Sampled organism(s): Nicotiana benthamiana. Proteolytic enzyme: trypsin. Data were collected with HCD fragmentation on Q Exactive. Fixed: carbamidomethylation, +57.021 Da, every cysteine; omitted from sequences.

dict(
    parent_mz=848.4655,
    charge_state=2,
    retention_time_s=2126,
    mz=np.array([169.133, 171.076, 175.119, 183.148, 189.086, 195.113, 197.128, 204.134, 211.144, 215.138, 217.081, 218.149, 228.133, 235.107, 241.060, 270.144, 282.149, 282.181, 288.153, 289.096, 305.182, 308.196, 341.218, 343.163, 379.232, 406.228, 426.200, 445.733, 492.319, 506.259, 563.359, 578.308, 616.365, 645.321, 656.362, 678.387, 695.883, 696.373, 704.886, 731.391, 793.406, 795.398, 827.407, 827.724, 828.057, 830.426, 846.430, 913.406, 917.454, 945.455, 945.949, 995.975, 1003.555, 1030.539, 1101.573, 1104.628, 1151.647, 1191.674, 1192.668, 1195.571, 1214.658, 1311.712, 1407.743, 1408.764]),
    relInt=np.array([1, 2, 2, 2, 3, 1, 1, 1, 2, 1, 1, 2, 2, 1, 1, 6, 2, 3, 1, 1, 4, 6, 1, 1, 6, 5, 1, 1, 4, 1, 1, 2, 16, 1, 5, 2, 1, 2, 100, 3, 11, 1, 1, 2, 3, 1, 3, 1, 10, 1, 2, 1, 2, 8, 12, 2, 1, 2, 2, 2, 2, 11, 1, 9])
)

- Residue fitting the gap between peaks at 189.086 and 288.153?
  The separation is 99.067, consistent with valine (V) at residue mass 99.068.

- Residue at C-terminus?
  The residue is lysine (K).

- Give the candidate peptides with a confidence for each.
  1. TSVPPIAIADDPITSAK, high, 99%

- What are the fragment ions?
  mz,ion
704.89,y14^2+
616.37,y6
1101.57,y11
1311.71,y13
917.45,y9
1408.76,y14
1030.54,y10
270.14,b3-18
379.23,PPIA internal
308.20,PPI internal
656.36,y13^2+
406.23,y4
492.32,PPIAI internal
305.18,y3
189.09,b2
731.39,y7
282.18,PIA internal
183.15,PI-28 internal
1214.66,y12
171.08,b2-18
696.37,y14-17^2+
211.14,PI internal
218.15,y2
215.14,IT internal
169.13,VP-28 internal
197.13,VP internal
695.88,y14-18^2+
195.11,PP internal
288.15,b3

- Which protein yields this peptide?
  Uncharacterized protein LOC104235495 (LOC104235495, A0A1U7XM61, Nicotiana sylvestris), residues 100 to 116 (not unique: other genes encoding it, 1).

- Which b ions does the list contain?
  b2 and b3.